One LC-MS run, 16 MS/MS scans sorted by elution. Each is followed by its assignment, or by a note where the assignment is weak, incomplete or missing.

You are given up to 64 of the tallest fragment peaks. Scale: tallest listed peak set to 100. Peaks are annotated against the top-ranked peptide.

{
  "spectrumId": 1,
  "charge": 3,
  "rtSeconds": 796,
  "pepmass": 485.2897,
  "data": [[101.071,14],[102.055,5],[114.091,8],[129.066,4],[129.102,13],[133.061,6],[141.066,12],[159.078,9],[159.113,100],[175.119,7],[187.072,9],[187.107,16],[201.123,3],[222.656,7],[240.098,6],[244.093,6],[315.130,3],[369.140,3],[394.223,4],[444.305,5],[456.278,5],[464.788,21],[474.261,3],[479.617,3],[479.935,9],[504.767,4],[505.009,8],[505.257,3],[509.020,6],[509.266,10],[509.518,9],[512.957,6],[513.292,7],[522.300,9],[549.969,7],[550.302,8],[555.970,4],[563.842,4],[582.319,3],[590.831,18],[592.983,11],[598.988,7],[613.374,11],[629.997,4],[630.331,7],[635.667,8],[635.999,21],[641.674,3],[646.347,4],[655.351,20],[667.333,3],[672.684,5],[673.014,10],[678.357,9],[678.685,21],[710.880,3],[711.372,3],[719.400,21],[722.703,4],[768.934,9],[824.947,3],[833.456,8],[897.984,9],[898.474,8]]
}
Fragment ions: a1 102.06 | y1 175.12 | a2 201.12 | parent-NH3^3 479.62 | y10^2 563.84 | y11^2 613.37
Proposed sequence: EVVVRPDGSKVIR
Estimated probability: 90%
Precursor error: +4.1 ppm
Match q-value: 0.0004
Species: Akkermansia muciniphila

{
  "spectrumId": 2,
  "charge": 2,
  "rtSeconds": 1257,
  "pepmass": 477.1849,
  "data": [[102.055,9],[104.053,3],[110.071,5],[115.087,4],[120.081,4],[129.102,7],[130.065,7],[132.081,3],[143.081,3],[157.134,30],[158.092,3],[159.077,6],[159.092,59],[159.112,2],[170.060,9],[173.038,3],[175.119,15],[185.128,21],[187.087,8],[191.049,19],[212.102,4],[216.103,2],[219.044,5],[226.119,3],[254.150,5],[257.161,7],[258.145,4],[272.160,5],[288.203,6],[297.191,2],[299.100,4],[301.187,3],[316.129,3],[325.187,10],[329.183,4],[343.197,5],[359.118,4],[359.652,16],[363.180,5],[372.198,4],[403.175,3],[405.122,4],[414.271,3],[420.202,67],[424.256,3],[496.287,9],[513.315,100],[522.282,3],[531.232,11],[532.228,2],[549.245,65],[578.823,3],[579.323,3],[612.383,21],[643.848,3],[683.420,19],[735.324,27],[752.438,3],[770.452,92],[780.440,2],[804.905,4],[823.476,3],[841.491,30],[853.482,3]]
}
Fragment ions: imm. E 102.06 | imm. M 104.05 | y1-NH3 158.09 | imm. W 159.09 | y1 175.12 | a2 191.05 | b2 219.04 | y6-NH3^2 359.65 | y3 363.18 | y4-NH3 403.18 | b3 405.12 | y4 420.20 | y5-H2O 531.23 | y5 549.25 | y6 735.32
Proposed sequence: DCWEGGMR
Estimated probability: 99%
Precursor error: +2.2 ppm
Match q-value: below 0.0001
Apparently also in the isolation window: LASAVPQLR (2+), giving b2 185.13 | b3 272.16 | y2 288.20 | b4 343.20 | y4 513.32 | y5 612.38 | y6 683.42 | y7 770.45 | y8 841.49

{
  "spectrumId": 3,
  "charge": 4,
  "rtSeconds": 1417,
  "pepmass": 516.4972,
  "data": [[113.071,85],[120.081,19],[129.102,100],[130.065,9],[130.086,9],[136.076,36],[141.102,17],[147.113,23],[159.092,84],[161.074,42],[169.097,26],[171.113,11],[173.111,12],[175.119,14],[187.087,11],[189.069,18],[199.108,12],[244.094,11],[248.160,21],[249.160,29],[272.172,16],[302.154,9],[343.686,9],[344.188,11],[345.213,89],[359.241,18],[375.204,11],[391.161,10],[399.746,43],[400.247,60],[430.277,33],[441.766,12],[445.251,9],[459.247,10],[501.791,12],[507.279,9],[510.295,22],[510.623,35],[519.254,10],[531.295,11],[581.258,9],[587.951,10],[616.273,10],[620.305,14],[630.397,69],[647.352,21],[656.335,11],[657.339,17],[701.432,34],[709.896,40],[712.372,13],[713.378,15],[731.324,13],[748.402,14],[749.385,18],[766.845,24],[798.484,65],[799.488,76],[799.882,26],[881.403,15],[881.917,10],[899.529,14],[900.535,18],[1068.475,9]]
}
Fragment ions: imm. F 120.08 | y1-H2O 129.10 | y1-NH3 130.09 | imm. Y 136.08 | y1 147.11 | imm. W 159.09 | a2 161.07 | y3^2 173.11 | b2 189.07 | y2 248.16 | b3 302.15 | y3 345.21 | y4 531.30 | y10^2 581.26 | y15^3 587.95 | b13^2 731.32 | b14^2 766.85 | y14^2 799.88 | y15^2 881.40
Proposed sequence: GMIYTAKHHDGFCAWPTK
Estimated probability: 98%
Precursor error: +2.1 ppm
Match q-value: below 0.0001
Species: Akkermansia muciniphila
Apparently also in the isolation window: KNEFKTPALSALAR (3+), giving y1 175.12 | y3 359.24 | y4 430.28 | b4 519.25 | y6 630.40 | b5 647.35 | y7 701.43 | b6 748.40 | y8 798.48 | y9 899.53

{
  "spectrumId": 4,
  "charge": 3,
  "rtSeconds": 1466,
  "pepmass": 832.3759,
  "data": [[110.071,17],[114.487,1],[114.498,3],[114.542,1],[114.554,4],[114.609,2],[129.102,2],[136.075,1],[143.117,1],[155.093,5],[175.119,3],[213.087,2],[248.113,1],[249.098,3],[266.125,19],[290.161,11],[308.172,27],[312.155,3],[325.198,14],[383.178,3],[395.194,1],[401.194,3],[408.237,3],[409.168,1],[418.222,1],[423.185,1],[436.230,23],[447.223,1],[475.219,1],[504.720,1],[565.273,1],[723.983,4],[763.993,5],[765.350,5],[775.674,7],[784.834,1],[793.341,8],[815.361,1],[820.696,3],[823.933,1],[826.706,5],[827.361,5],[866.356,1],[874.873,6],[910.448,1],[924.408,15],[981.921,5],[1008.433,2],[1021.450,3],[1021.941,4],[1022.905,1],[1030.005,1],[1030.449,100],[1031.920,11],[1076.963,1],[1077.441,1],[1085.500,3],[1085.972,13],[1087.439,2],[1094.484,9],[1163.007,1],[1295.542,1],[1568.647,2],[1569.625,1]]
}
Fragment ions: imm. H 110.07 | imm. Y 136.08 | a2 143.12 | y1 175.12 | PD internal 213.09 | HQ internal 266.13 | b3-H2O 290.16 | b3 308.17 | PDV internal 312.16 | y6^2 383.18 | a4 408.24 | y3 409.17 | b4-H2O 418.22 | b4 436.23 | PDVY internal 475.22 | y8^2 504.72 | y4 565.27 | y6 765.35 | y19^3 775.67 | y13-NH3^2 784.83 | y13^2 793.34 | parent-NH3^3 826.71 | y14-NH3^2 866.36 | y14^2 874.87 | b8 910.45 | y15^2 924.41 | y16^2 981.92 | y8 1008.43 | y17-H2O^2 1021.45 | y17-NH3^2 1021.94 | y17^2 1030.45 | y18-NH3^2 1085.97 | y18^2 1094.48 | y19^2 1163.01 | y13-NH3 1568.65
Proposed sequence: GIHQPDVYPTYSEQDAERCMR
Estimated probability: 99%
Precursor error: +2.1 ppm
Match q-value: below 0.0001
Species: Akkermansia muciniphila

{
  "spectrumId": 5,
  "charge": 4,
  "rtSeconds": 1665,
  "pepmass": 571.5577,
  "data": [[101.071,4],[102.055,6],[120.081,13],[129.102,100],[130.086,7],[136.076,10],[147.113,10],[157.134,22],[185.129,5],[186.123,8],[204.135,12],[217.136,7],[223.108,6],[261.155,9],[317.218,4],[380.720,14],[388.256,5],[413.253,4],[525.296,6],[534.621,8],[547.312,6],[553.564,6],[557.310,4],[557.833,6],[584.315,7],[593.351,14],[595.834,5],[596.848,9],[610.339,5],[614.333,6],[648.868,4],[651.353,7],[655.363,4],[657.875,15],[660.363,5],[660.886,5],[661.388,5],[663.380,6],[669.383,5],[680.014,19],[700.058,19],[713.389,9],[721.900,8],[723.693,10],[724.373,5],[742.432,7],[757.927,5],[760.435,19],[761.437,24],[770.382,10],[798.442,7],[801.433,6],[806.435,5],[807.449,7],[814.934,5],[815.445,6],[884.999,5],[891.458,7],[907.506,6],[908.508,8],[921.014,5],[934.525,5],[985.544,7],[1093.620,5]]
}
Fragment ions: imm. Q 101.07 | imm. E 102.06 | y1-H2O 129.10 | y1-NH3 130.09 | y1 147.11 | y2 261.16 | b4 413.25 | y10^2 557.83 | b6 584.32 | y11^2 593.35 | y12-H2O^2 648.87 | y12^2 657.88 | y13-NH3^2 713.39 | y13^2 721.90 | b8 770.38 | y15^2 814.93
Proposed sequence: NKGINGADAQEALDRVGITVNK
Estimated probability: 90%
Precursor error: +1.7 ppm
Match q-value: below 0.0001
Species: Akkermansia muciniphila

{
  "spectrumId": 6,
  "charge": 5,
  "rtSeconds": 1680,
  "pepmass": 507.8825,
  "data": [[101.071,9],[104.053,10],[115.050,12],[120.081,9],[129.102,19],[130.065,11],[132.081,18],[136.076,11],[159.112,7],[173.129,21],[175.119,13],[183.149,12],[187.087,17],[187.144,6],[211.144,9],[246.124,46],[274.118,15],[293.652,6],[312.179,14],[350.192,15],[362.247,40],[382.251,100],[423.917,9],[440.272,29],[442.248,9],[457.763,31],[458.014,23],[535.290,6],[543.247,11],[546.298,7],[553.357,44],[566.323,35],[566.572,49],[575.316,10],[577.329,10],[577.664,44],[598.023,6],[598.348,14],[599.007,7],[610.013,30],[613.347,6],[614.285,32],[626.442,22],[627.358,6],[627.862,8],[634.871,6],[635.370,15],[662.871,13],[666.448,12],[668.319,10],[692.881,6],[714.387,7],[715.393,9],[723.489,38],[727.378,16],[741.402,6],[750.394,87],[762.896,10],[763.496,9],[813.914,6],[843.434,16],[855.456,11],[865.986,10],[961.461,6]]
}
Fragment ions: imm. M 104.05 | imm. F 120.08 | y1 175.12 | a2 246.12 | b2 274.12 | y2 312.18 | y6^2 382.25 | y3 440.27 | y4 553.36 | y15^3 575.32 | y16^3 599.01 | y5 666.45 | b6 741.40 | y6 763.50
Proposed sequence: SWTRPLASAGRPVFMDPLIKHR
Estimated probability: 90%
Precursor error: +2.7 ppm
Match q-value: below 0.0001
Species: Akkermansia muciniphila

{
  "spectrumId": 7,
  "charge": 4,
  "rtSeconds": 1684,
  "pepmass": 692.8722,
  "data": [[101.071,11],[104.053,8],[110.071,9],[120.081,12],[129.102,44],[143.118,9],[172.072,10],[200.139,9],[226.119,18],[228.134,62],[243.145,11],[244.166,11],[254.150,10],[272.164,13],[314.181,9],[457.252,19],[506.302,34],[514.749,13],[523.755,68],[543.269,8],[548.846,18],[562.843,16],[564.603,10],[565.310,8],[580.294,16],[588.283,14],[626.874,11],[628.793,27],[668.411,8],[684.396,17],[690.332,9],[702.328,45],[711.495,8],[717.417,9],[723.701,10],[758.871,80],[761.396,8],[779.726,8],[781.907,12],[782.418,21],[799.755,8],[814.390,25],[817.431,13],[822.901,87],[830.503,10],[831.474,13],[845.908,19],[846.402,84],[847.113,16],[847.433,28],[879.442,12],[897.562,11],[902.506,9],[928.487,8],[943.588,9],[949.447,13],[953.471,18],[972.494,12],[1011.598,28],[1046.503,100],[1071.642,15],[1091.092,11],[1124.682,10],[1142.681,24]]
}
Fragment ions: imm. Q 101.07 | imm. M 104.05 | imm. F 120.08 | b5^3 200.14 | GAP internal 226.12 | y5 457.25 | b9^2 506.30 | b10^2 562.84 | b11^2 626.87 | y13^2 628.79 | y14^2 702.33 | b6 711.50 | y15^2 758.87 | y16-NH3^2 814.39 | y16^2 822.90 | y24^3 847.11 | y17^2 879.44 | b8 897.56 | b9 1011.60 | b20^2 1091.09 | b10 1124.68
Proposed sequence: TKLRVIGENIQLFPRGGEGDMGGAPR
Estimated probability: 90%
Precursor error: +1.6 ppm
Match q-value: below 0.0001
Species: Akkermansia muciniphila

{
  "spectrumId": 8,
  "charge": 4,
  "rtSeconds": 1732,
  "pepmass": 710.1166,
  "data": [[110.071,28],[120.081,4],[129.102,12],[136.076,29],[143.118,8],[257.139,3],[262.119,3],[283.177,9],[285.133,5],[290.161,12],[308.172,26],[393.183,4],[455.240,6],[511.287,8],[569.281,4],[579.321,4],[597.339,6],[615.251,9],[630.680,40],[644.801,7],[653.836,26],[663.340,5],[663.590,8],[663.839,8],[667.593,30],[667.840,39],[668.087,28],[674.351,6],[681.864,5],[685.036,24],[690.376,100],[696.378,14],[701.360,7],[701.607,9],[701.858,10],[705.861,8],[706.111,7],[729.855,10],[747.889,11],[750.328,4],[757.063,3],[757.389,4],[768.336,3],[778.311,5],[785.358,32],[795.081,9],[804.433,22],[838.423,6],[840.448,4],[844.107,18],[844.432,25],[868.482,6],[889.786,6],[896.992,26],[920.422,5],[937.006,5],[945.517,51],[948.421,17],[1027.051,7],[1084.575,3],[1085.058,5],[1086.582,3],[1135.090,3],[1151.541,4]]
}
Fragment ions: imm. H 110.07 | imm. F 120.08 | imm. Y 136.08 | a2 143.12 | HF-CO internal 257.14 | FN internal 262.12 | PGK internal 283.18 | HF internal 285.13 | b3-H2O 290.16 | b3 308.17 | b7^2 393.18 | b4 455.24 | PGKLD internal 511.29 | b5 569.28 | y13^3 579.32 | y15^3 630.68 | b12-H2O^2 663.34 | b12-H2O^2 M+1 663.84 | y21^4 667.59 | y21^4 M+1 667.84 | y21^4 M+2 668.09 | y10-NH3^2 681.86 | y16^3 685.04 | y10^2 690.38 | parent-NH3^4 705.86 | parent-NH3^4 M+1 706.11 | b13^2 729.86 | y11^2 747.89 | y18^3 757.06 | b7-NH3 768.34 | b7 785.36 | y19^3 795.08 | y12^2 804.43 | y6 840.45 | y13^2 868.48 | y21^3 889.79 | y14^2 896.99 | a8 920.42 | y15-NH3^2 937.01 | y15^2 945.52 | b8 948.42 | y16^2 1027.05 | y8 1086.58 | y18^2 1135.09
Proposed sequence: GLHFNTDYPGKLDHRFVTQLHRW
Estimated probability: 99%
Precursor error: +2.2 ppm
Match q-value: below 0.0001
Species: Akkermansia muciniphila

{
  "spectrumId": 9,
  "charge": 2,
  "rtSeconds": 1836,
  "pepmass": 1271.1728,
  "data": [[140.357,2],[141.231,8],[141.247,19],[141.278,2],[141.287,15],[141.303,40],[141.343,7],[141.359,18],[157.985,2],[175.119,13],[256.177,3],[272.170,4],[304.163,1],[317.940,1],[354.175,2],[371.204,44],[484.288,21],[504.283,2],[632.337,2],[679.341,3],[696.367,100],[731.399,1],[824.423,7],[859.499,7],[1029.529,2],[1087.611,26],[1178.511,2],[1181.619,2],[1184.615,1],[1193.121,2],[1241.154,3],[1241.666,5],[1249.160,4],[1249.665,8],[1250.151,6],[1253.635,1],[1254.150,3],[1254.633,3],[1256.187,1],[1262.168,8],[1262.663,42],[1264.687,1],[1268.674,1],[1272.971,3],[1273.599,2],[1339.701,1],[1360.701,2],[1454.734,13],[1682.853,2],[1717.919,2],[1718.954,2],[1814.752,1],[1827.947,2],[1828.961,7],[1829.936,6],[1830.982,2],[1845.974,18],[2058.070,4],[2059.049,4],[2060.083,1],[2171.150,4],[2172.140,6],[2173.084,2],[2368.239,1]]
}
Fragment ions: y1 175.12 | b2 256.18 | y2 304.16 | b3-NH3 354.18 | b3 371.20 | b4 484.29 | y4 504.28 | y5 632.34 | b6-NH3 679.34 | b6 696.37 | y6 731.40 | b7 824.42 | y7 859.50 | y18^2 1029.53 | y9 1087.61 | b10 1181.62 | y10-H2O 1184.62 | y21^2 1193.12 | parent-H2O^2 1262.17 | parent-NH3^2 1262.66 | b11 1268.67 | b12 1339.70 | y12 1360.70 | b13 1454.73 | b15 1682.85 | y15 1717.92 | y16-H2O 1827.95 | y16-NH3 1828.96 | y16 1845.97 | y18 2058.07 | y19 2171.15 | y19 M+1 2172.14 | y21-NH3 2368.24
Proposed sequence: RVDIPDQPFISADVEKVQTVER
Estimated probability: 99%
Precursor error: +3.0 ppm
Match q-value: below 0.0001
Species: Akkermansia muciniphila

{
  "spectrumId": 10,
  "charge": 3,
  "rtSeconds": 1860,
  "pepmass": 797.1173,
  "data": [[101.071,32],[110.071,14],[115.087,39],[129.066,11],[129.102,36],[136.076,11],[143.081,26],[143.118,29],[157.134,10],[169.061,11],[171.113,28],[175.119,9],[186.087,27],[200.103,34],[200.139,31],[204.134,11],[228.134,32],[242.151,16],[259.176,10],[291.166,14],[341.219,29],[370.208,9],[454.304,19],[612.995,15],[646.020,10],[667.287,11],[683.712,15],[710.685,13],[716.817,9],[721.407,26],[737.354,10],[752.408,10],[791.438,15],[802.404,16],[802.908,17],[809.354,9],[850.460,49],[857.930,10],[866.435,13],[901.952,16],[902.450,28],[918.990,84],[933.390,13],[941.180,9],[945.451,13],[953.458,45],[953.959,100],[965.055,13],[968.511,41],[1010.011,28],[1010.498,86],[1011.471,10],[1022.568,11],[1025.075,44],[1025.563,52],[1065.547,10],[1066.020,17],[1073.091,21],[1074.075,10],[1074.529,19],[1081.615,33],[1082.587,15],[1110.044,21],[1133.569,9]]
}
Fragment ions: imm. Q 101.07 | imm. H 110.07 | y1 175.12 | AGA internal 200.10 | a2 200.14 | b2 228.13 | LAG internal 242.15 | b3 341.22 | b4 454.30 | y19^3 683.71 | y20^3 721.41 | parent-NH3^3 791.44 | y16^2 850.46 | y17^2 918.99 | y19^2 1025.08 | y20-NH3^2 1073.09 | y20^2 1081.62
Proposed sequence: NIILVHGEEKATQALAGALRER
Estimated probability: 90%
Precursor error: +2.6 ppm
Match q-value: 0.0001
Species: Akkermansia muciniphila

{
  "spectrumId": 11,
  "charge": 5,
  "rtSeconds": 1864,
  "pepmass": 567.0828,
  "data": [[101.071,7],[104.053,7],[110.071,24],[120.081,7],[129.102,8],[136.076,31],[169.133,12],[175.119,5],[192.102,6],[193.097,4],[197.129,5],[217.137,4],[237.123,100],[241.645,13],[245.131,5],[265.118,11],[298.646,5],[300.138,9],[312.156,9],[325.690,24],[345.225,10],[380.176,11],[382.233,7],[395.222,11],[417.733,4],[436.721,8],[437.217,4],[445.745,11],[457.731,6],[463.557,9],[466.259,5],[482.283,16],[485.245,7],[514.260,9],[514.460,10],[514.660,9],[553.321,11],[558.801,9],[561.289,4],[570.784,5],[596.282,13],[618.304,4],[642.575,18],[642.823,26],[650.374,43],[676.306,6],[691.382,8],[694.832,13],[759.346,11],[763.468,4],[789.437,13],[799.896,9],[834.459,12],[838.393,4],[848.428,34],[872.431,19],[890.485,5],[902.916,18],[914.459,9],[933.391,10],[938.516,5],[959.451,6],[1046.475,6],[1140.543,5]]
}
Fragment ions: imm. H 110.07 | imm. F 120.08 | imm. Y 136.08 | PV-CO internal 169.13 | y1 175.12 | PV internal 197.13 | a2 237.12 | y4^2 241.65 | b2 265.12 | PVD internal 312.16 | y6^2 325.69 | y3 345.23 | y7^2 382.23 | y12^3 463.56 | y4 482.28 | y22^5 514.26 | y22^5 M+1 514.46 | y22^5 M+2 514.66 | y5 553.32 | PVDFH internal 596.28 | y6 650.37 | y12^2 694.83 | PVDFHY internal 759.35 | y14^2 799.90
Proposed sequence: TYPVDFHYLPPLHDDEELPAHVAR
Estimated probability: 90%
Precursor error: +2.2 ppm
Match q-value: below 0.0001
Species: Akkermansia muciniphila

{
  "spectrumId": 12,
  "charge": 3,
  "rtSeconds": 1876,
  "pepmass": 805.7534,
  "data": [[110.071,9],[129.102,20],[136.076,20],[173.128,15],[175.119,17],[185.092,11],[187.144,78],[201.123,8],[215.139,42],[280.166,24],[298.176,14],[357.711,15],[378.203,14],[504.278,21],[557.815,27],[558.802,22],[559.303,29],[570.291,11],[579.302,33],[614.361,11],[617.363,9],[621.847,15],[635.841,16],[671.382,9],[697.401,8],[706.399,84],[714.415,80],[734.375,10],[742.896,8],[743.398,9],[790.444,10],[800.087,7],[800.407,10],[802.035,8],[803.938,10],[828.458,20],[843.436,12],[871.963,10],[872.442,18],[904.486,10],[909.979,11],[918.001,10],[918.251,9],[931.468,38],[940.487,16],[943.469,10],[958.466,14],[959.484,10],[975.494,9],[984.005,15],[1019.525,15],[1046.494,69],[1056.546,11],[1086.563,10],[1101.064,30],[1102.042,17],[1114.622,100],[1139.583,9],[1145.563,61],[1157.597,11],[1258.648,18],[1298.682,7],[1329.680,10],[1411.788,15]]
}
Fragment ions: imm. H 110.07 | imm. Y 136.08 | y1 175.12 | a2 187.14 | b2 215.14 | y6^2 357.71 | b3 378.20 | y4 504.28 | b11-H2O^2 570.29 | b11^2 579.30 | y5 617.36 | b12^2 635.84 | y6 714.42 | b14-NH3^2 734.38 | b14^2 742.90 | b14^2 M+1 743.40 | y7 828.46 | b8 843.44 | y16^2 871.96 | y8 931.47 | y17^2 940.49 | b9 958.47 | y18-NH3^2 975.49 | y18^2 984.01 | y19^2 1019.53 | y9 1046.49 | b20^2 1056.55 | b10 1086.56 | y20^2 1101.06 | b11-H2O 1139.58 | y10 1145.56 | b11 1157.60 | y11 1258.65 | y12 1329.68
Proposed sequence: TLYASHGIDKAIVDCNPISLER
Estimated probability: 99%
Precursor error: +5.0 ppm
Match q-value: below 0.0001
Species: Akkermansia muciniphila
Apparently also in the isolation window: TVPSLPLNGTTVIGSR (2+), giving b2 201.12 | b3 298.18 | y8 790.44 | y9 904.49 | y11 1114.62 | y14 1411.79

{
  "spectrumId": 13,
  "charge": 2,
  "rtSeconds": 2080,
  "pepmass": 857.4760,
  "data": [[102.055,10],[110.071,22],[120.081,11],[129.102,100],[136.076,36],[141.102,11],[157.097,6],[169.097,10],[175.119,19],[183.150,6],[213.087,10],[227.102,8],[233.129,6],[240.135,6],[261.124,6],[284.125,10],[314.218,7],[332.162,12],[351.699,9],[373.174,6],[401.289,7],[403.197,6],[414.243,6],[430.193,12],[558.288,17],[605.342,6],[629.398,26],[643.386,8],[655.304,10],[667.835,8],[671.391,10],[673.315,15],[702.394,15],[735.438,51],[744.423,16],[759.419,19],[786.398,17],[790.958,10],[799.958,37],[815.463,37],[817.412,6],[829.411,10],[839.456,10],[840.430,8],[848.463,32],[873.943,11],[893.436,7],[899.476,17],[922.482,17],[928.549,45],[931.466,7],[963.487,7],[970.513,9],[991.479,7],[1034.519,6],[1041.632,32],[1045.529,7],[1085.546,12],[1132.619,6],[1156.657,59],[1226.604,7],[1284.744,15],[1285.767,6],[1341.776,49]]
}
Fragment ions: imm. E 102.06 | y1 175.12 | KGK internal 314.22 | b3 373.17 | y3 401.29 | b4 430.19 | b5 558.29 | y5 629.40 | b6-H2O 655.30 | y12^2 671.39 | b6 673.32 | y13^2 735.44 | y6 744.42 | b7 786.40 | y14-H2O^2 790.96 | y14^2 799.96 | y7 815.46 | parent-H2O^2 848.46 | b8 899.48 | y8 928.55 | b9 970.51 | y9 1041.63 | b10 1085.55 | y10 1156.66 | y11 1284.74 | y12 1341.78
Proposed sequence: DEKGKDILADVELLR
Estimated probability: 99%
Precursor error: +3.8 ppm
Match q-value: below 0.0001
Species: Akkermansia muciniphila

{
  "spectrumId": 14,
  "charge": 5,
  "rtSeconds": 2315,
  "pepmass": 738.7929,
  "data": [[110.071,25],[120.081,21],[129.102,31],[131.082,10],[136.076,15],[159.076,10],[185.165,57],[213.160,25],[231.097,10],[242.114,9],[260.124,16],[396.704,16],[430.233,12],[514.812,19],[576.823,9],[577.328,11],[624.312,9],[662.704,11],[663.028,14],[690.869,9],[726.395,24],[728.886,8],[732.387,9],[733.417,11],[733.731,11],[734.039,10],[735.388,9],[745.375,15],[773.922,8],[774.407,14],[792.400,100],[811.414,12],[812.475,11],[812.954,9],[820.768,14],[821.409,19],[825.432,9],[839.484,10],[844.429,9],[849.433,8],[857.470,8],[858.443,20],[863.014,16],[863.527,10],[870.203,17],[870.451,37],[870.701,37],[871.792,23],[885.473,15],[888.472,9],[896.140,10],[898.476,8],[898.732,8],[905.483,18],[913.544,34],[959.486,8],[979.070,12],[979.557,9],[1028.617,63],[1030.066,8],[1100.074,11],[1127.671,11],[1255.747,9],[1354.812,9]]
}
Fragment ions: imm. H 110.07 | imm. F 120.08 | a2 185.17 | b2 213.16 | y8^2 396.70 | y6 624.31 | y14^2 728.89 | parent-NH3^5 735.39 | y8 792.40 | y23^3 825.43 | y9 905.48
Proposed sequence: VLTEASTLGKTDTLEGFKENVIMGHLIPAGTGFSR
Estimated probability: 60%
Apparently also in the isolation window: SATMTTGLVVQVPLFIKPGEK (3+), giving b2 159.08 | b3 260.12 | y4 430.23 | y9 1028.62 | y11 1255.75 | y12 1354.81

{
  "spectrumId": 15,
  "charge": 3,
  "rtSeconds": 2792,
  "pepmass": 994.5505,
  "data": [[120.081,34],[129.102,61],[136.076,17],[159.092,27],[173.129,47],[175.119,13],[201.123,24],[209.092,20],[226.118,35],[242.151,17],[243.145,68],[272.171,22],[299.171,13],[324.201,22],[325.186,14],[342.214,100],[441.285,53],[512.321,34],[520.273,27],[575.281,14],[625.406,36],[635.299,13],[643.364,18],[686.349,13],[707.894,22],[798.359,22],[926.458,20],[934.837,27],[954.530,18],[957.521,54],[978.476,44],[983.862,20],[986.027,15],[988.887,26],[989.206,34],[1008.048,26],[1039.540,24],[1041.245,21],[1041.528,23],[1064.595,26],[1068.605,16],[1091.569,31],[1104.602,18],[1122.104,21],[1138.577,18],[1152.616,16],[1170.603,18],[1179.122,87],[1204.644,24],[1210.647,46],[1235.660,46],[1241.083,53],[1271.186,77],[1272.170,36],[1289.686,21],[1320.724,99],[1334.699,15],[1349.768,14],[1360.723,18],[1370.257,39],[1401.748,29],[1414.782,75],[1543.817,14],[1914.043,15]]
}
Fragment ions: y1-H2O 129.10 | imm. Y 136.08 | b2-NH3 226.12 | b2 243.15 | b3-H2O 324.20 | b3-NH3 325.19 | b3 342.21 | b4 441.29 | b5 512.32 | y5 520.27 | b6 625.41 | y6 635.30 | y7 798.36 | y8 926.46 | y17^2 957.52 | parent-NH3^3 988.89 | y18^2 1008.05 | y9 1039.54 | y19^2 1064.60 | b10 1068.61 | y20^2 1122.10 | y10 1152.62 | y21-NH3^2 1170.60 | y21^2 1179.12 | y22^2 1235.66 | y23^2 1271.19 | y11 1289.69 | y24^2 1320.72 | y12 1360.72 | y25^2 1370.26 | y17 1914.04
Proposed sequence: NKVVAINDLTPIETIAHLLKYDSTQGK
Estimated probability: 99%
Precursor error: +2.1 ppm
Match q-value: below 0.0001
Species: Akkermansia muciniphila
Apparently also in the isolation window: LQGFEPILLGYDHFLAR (2+), giving y1 175.12 | b2 242.15 | b3 299.17 | b5 575.28 | y5 643.36 | y8 978.48 | y9 1091.57 | y10 1204.64 | y12 1414.78

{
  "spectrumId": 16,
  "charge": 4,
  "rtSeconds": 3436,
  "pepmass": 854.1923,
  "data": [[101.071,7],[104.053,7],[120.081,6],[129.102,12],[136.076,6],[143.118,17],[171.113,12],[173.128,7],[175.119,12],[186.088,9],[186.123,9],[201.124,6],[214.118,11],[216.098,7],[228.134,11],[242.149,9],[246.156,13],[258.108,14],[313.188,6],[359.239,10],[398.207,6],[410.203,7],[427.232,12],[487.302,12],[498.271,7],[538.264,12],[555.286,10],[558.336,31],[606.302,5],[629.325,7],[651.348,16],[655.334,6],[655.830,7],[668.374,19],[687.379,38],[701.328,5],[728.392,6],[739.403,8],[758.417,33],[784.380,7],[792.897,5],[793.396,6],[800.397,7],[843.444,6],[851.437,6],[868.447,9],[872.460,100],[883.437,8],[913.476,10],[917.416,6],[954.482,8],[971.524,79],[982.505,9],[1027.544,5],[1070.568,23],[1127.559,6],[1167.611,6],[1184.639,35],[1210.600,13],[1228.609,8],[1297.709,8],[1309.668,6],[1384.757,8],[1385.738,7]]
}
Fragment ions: imm. Q 101.07 | imm. M 104.05 | a2 143.12 | b2 171.11 | TV-CO internal 173.13 | y1 175.12 | AN internal 186.09 | VN-CO internal 186.12 | TV internal 201.12 | VN internal 214.12 | NT internal 216.10 | VQ internal 228.13 | b3 242.15 | y2 246.16 | QE internal 258.11 | AQI internal 313.19 | y3 359.24 | b5-NH3 410.20 | b5 427.23 | y4 487.30 | b6-NH3 538.26 | b6 555.29 | y5 558.34 | b7-NH3 651.35 | b7 668.37 | y6 687.38 | b8 739.40 | y7 758.42 | b9-NH3 851.44 | b9 868.45 | y8 872.46 | y9 971.52 | b12 1127.56 | y11-NH3 1167.61 | y11 1184.64 | b13-H2O 1210.60 | b13 1228.61 | y12 1297.71 | b14-H2O 1309.67 | y13 1384.76
Proposed sequence: GIANAQIAECVGTVQEMVNTSINVVNAEAQLAR
Estimated probability: 90%
Precursor error: +9.4 ppm
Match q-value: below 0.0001
Species: Akkermansia muciniphila

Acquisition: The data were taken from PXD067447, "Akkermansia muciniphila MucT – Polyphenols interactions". The sample is from Akkermansia muciniphila ATCC BAA-835. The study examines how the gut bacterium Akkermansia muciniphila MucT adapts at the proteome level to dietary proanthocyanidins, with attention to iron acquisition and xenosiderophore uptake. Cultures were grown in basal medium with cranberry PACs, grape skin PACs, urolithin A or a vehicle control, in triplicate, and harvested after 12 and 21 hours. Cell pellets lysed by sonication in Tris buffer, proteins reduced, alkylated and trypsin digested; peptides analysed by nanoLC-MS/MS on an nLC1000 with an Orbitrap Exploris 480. Proteins were subjected to digestion with trypsin. Note that the data were acquired on Orbitrap Exploris 480 with HCD fragmentation.